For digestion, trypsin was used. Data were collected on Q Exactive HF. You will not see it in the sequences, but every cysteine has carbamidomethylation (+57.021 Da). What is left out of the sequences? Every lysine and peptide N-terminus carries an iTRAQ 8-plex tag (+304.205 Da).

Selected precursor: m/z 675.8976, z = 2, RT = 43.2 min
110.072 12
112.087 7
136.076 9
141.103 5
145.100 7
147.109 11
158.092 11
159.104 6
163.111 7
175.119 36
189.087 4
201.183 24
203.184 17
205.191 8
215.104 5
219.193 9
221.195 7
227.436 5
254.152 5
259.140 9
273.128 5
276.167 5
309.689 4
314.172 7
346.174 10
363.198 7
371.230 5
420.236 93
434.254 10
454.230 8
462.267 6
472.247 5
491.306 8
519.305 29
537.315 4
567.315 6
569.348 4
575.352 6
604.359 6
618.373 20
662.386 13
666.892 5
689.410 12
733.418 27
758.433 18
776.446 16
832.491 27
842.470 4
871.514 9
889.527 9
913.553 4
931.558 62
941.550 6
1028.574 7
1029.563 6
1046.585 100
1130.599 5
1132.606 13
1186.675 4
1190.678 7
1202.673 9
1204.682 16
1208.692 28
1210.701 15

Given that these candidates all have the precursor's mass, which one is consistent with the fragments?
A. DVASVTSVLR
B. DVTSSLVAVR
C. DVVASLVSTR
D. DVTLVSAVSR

(C)
b and y ions that find a matching peak: 7 for A, 5 for B, 15 for C and 5 for D.

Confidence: high
Fragment assignments: 175.119 y1, 276.167 y2, 363.198 y3, 462.267 y4, 575.352 y5, 662.386 y6, 733.418 y7, 832.491 y8, 931.558 y9, 420.236 b1, 519.305 b2, 618.373 b3, 689.410 b4, 776.446 b5, 889.527 b6, 158.092 y1-NH3, 259.140 y2-NH3, 346.174 y3-NH3, 913.553 y9-H2O, 758.433 b5-H2O, 871.514 b6-H2O, 491.306 a2, 666.892 prec-H2O 2+, 189.087 int ST, 371.230 int VASL, 112.087 imm(R-NH3)